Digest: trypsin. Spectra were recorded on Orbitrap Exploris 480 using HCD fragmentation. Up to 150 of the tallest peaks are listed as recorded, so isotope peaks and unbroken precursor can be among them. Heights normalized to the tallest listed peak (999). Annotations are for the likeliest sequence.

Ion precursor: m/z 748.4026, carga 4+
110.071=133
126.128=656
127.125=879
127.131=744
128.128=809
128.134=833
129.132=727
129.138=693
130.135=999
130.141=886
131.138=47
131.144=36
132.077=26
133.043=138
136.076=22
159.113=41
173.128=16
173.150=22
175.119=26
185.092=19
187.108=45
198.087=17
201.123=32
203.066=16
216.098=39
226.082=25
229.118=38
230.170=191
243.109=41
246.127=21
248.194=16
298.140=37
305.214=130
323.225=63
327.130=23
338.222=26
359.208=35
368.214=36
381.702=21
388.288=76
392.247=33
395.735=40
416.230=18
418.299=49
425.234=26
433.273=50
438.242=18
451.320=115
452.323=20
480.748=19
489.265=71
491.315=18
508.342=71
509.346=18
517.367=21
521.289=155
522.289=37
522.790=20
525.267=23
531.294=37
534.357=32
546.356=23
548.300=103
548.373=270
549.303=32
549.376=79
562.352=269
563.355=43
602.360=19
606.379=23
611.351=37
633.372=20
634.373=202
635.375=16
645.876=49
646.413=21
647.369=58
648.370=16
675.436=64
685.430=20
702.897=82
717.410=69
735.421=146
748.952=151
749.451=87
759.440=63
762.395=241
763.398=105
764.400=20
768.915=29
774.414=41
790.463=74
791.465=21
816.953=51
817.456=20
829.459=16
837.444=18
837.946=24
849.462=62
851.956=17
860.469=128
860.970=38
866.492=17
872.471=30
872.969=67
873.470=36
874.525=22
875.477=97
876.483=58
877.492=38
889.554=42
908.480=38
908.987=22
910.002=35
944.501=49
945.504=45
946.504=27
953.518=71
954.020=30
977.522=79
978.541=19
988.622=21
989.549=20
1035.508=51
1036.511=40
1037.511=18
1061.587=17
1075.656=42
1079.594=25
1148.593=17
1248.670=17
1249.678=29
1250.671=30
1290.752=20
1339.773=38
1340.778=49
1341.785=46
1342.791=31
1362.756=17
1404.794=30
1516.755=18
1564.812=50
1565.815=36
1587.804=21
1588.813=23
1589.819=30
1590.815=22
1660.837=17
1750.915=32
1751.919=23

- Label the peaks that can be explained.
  {"130.135": "reporter", "130.141": "reporter", "127.125": "reporter", "128.134": "reporter", "128.128": "reporter", "127.131": "reporter", "129.132": "reporter", "129.138": "reporter", "126.128": "reporter", "548.373": "y2", "762.395": "b4", "133.043": "Imm-C(cam)", "110.071": "Imm-H", "305.214": "cleaved tag", "451.320": "y1", "763.398": "b4+i", "548.300": "b2", "875.477": "b5", "549.376": "y2+i", "647.369": "b3", "876.483": "b5+i", "1035.508": "b6", "433.273": "b1", "131.138": "reporter", "1036.511": "b6+i", "877.492": "b5+2i", "131.144": "reporter", "549.303": "b2+i", "872.471": "y9(2+)", "136.076": "Imm-Y", "452.323": "y1+i", "764.400": "b4+2i", "685.430": "y3", "978.541": "y11(2+)", "1037.511": "b6+2i", "1148.593": "b7", "648.370": "b3+i"}

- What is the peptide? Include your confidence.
  [TMTpro]-QDVDLC[Carbamidomethyl]LVSSC[Carbamidomethyl]EYK[TMTpro]HPK[TMTpro] - almost certain

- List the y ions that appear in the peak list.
  y1, y2, y3, y9 and y11.